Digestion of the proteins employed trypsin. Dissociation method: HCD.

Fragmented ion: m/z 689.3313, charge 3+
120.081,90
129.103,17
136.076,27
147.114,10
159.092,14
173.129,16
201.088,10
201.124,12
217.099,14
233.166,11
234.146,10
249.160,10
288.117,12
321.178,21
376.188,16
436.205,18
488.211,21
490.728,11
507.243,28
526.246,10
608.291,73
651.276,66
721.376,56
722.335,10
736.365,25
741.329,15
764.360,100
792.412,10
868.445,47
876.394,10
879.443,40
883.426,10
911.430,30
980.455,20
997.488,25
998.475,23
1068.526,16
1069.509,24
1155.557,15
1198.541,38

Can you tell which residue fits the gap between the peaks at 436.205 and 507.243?
For a gap of 71.038, the match is alanine (A), with residue mass 71.037.

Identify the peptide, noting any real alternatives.
RDSEYIFSAEFITADSSK - 99%

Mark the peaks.
ion	m/z
imm F	120.081
y1-H2O	129.103
imm Y	136.076
y1	147.114
internal-AE	201.088
y2	234.146
y3	321.178
y4	436.205
b4	488.211
b8-H2O^2	490.728
y5	507.243
b9-H2O^2	526.246
y6	608.291
b5	651.276
y7	721.376
a6	736.365
b6	764.360
y8	868.445
b7	911.430
b8-H2O	980.455
y9	997.488
y10	1068.526
b9	1069.509
y11	1155.557
b10	1198.541

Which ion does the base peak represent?
It is b6 at m/z 764.360: the first 6 residues (RDSEYI), charge 1+.

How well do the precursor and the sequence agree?
The m/z calculates to 689.3286, so the error is +3.9 ppm.